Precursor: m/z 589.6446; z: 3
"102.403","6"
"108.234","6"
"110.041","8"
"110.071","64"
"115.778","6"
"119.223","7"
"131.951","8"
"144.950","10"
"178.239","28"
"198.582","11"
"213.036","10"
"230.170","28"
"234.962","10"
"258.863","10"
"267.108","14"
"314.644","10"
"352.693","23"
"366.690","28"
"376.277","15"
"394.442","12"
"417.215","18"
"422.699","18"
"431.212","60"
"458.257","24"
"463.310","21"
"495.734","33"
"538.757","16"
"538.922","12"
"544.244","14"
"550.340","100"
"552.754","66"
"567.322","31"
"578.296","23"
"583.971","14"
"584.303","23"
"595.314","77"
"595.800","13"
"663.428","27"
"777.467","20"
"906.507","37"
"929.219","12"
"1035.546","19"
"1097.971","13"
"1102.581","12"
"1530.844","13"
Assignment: (tmt)-NNHHEENISSK(tmt) (0.99)
Calculated monoisotopic mass: 1765.9113 Da | Bond coverage: 9 of 10 | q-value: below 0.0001 | Source protein: Spectrin alpha, non-erythrocytic 1 (SPTAN1, A0ABI8AFI9) | Location: 1945-1955 | Protein's organism: Felis catus | Residues whose order the peaks leave open: N1-N2
Peak identities:
m/z 110.071: H immonium
m/z 230.170: whole tag
m/z 267.108: int(HE)
m/z 366.690: b4++
m/z 376.277: y1
m/z 422.699: b5-NH3++
m/z 431.212: b5++
m/z 458.257: b2
m/z 463.310: y2
m/z 495.734: b6++
m/z 544.244: b7-NH3++
m/z 550.340: y3
m/z 552.754: b7++
m/z 567.322: a3
m/z 583.971: prec-NH3+++
m/z 584.303: prec-NH3+++ isotope
m/z 595.314: b3
m/z 663.428: y4
m/z 777.467: y5
m/z 906.507: y6
m/z 1035.546: y7

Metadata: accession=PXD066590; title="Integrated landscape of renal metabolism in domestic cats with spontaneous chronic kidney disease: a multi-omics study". The sample comes from Felis catus. Conditions of this sample: material: kidney medulla. Protein digestion was performed with trypsin. Data acquired on Orbitrap Fusion Lumos.